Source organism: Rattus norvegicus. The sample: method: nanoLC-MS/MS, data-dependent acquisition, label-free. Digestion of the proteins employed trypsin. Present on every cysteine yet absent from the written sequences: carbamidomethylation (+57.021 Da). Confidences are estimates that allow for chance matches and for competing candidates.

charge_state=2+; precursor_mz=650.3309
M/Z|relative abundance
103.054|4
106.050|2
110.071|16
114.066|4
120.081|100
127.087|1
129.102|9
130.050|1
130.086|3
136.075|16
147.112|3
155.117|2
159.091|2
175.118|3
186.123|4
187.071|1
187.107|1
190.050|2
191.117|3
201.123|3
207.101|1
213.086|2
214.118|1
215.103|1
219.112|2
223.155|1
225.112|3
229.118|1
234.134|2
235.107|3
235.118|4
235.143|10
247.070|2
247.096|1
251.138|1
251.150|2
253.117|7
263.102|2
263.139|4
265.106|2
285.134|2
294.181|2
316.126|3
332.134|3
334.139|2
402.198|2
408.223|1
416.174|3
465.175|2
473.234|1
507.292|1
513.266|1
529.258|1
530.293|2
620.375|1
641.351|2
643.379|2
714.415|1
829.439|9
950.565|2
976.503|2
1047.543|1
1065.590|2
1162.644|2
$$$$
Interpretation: KISSNLADFAFS (strong)
Molecular formula: C59H90N14O19
Mass error: -2.6 ppm
Explained intensity: 51%
Stretches of unproven order: K1-N5
Peak identities:
| m/z | ion |
|---|---|
| 106.050 | y1 |
| 120.081 | immonium F |
| 187.071 | internal AD |
| 191.117 | internal FA-CO |
| 201.123 | internal IS |
| 219.112 | internal FA |
| 235.107 | y2-H2O |
| 253.117 | y2 |
| 263.102 | internal DF |
| 334.139 | internal ADF |
| 402.198 | internal ISSN |
| 513.266 | b5-NH3 |
| 530.293 | b5 |
| 643.379 | b6 |
| 714.415 | b7 |
| 829.439 | b8 |
| 976.503 | b9 |
| 1047.543 | b10 |